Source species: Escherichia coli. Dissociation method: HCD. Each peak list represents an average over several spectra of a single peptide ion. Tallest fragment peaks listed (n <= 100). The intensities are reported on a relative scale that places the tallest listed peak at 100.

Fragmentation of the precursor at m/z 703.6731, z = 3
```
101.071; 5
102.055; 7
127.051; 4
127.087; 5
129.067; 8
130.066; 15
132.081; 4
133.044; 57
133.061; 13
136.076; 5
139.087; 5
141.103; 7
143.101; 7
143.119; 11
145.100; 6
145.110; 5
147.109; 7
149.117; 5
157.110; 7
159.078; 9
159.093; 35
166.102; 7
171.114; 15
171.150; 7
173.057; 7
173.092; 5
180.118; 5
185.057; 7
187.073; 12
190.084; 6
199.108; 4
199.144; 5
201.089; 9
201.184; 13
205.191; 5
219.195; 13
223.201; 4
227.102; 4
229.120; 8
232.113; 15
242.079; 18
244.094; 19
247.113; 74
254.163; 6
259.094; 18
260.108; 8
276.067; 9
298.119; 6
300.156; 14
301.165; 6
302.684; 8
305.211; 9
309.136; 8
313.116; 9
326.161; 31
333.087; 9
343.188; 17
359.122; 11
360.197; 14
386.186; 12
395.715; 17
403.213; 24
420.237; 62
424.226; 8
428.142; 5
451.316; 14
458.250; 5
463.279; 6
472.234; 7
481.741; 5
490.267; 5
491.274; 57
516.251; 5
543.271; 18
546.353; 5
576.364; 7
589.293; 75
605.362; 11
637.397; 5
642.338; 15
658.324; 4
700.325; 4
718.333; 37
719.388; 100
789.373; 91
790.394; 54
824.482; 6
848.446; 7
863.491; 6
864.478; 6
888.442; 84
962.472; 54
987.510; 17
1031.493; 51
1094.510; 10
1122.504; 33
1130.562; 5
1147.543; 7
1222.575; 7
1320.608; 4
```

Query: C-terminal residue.
Methionine [M].

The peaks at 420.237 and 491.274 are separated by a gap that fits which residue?
The interval measures 71.037 and matches alanine (A), residue mass 71.037.

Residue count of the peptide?
Number of residues: 16.

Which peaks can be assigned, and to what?
* 247.113 = y2 +PM
* 403.213 = y3 +R
* 589.293 = y4 +W
* 718.333 = y5 +E
* 789.373 = y6 +A
* 888.442 = y7 +V
* 987.510 = y8 +V
* 1147.543 = y9 +C[+57.0215]
* 420.237 = b1 +[+304.2054]-D
* 491.274 = b2 +A
* 719.388 = b4 +LD
* 962.472 = b7 +AGD
* 1122.504 = b8 +C[+57.0215]
* 386.186 = y3-NH3
* 700.325 = y5-H2O
* 463.279 = a2
* 576.364 = a3
* 1094.510 = a8
* 101.071 = int. AG-CO
* 129.067 = int. AG
* 143.119 = int. VA-CO
* 159.078 = int. DA-CO
* 171.114 = int. VA
* 171.150 = int. VV-CO
* 173.057 = int. GD
* 173.092 = int. AE-CO
* 187.073 = int. DA
* 199.144 = int. VV
* 201.089 = int. AE
* 229.120 = int. LD
* 232.113 = int. C[+57.0215]V-CO
* 244.094 = int. DAG
* 254.163 = int. RP
* 260.108 = int. C[+57.0215]V
* 276.067 = int. DC[+57.0215]
* 300.156 = int. ALD
* 333.087 = int. GDC[+57.0215]
* 343.188 = int. WR
* 359.122 = int. DAGD
* 472.234 = int. EWR
* 543.271 = int. AEWR
* 102.055 = Imm-E
* 133.044 = Imm-C(cam)
* 159.093 = Imm-W
* 305.211 = tag ion
* 301.165 = int. ALD M+1

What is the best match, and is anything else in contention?
[+304.2054]-DALDAGDC[+57.0215]VVAEWRPM, high, 99%

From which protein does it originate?
2-oxoglutarate dehydrogenase E1 component (sucA, P0AFG3), residues 511 to 526.

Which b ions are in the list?
b1, b2, b4, b7 and b8.